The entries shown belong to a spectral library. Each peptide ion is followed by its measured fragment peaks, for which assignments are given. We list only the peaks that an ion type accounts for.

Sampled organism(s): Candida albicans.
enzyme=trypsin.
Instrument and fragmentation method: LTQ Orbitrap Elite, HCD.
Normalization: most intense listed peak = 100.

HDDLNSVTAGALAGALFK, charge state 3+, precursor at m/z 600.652
mz[110.072] = 33 H immonium, mz[120.082] = 45 F immonium,
mz[129.067] = 15 internal-AG, mz[129.103] = 19 y1-18,
mz[145.098] = 17 internal-TA-28, mz[147.113] = 25 y1,
mz[157.134] = 22 internal-AL-28, mz[173.093] = 17 internal-TA,
mz[173.129] = 100 internal-VT-28, mz[185.130] = 24 internal-AL,
mz[201.124] = 44 internal-VT, mz[242.151] = 17 internal-GAL,
mz[294.183] = 32 y2, mz[332.640] = 23 b6-18^2,
mz[432.698] = 24 b8-18^2, mz[441.703] = 25 b8^2,
mz[468.217] = 15 b9-18^2, mz[478.305] = 17 y4,
mz[481.207] = 22 b4, mz[535.327] = 38 y5,
mz[595.248] = 32 b5, mz[606.364] = 38 y6,
mz[664.272] = 39 b6-18, mz[682.282] = 53 b6,
mz[719.448] = 20 y7, mz[847.508] = 41 y9,
mz[864.388] = 18 b8-18, mz[918.549] = 18 y10,
mz[1019.593] = 20 y11
Certainty: 0.99

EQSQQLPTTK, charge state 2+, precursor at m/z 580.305
mz[101.072] = 22 Q immonium, mz[102.056] = 23 a1,
mz[129.103] = 28 y1-18, mz[130.087] = 10 y1-17,
mz[147.114] = 19 y1, mz[230.151] = 10 y2-18,
mz[240.099] = 47 b2-18, mz[248.162] = 27 y2,
mz[258.111] = 13 b2, mz[327.131] = 23 b3-18,
mz[344.159] = 22 internal-QSQ, mz[349.211] = 13 y3,
mz[428.254] = 20 y4-18, mz[446.264] = 100 y4,
mz[455.194] = 10 b4-18, mz[559.349] = 21 y5,
mz[670.384] = 9 y6-17, mz[687.407] = 13 y6,
mz[902.499] = 25 y8
Certainty: 0.99

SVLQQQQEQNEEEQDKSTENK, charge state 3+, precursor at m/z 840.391
mz[101.072] = 25 Q immonium, mz[129.103] = 26 y1-18,
mz[147.114] = 11 y1, mz[159.114] = 100 a2,
mz[187.109] = 82 b2, mz[242.151] = 42 internal-LQ,
mz[257.125] = 23 internal-QQ, mz[261.157] = 31 y2,
mz[300.194] = 21 b3, mz[370.211] = 10 internal-LQQ,
mz[385.184] = 9 internal-QQQ, mz[491.250] = 11 y4,
mz[578.282] = 22 y5, mz[706.378] = 15 y6,
mz[781.343] = 12 y13-17^2, mz[821.410] = 12 y7,
mz[854.374] = 11 y14^2, mz[854.876] = 13 y14^2 isotope,
mz[909.895] = 21 y15-17^2, mz[918.403] = 11 y15^2,
mz[973.923] = 20 y16-17^2, mz[982.427] = 9 y16^2,
mz[1037.457] = 12 y17-18^2, mz[1037.953] = 27 y17-17^2,
mz[1046.467] = 18 y17^2, mz[1078.510] = 10 y9,
mz[1101.981] = 21 y18-17^2, mz[1207.552] = 11 y10,
mz[1450.632] = 10 y12
Certainty: 0.99

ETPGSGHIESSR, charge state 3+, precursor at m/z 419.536
mz[102.056] = 21 a1, mz[110.072] = 64 H immonium,
mz[155.082] = 20 internal-PG, mz[158.094] = 12 y1-17,
mz[175.120] = 43 y1, mz[203.104] = 35 a2,
mz[213.088] = 18 b2-18, mz[339.143] = 17 internal-GSGH,
mz[342.839] = 39 y10^3, mz[349.185] = 44 y3,
mz[364.690] = 31 y6^2, mz[393.201] = 20 y7^2,
mz[436.197] = 42 internal-PGSGH, mz[436.717] = 16 y8^2,
mz[456.224] = 15 y9-18^2, mz[465.228] = 82 y9^2,
mz[478.228] = 100 y4, mz[513.754] = 53 y10^2,
mz[591.313] = 76 y5, mz[728.368] = 15 y6,
mz[785.393] = 15 y7, mz[929.451] = 26 y9
Certainty: 0.99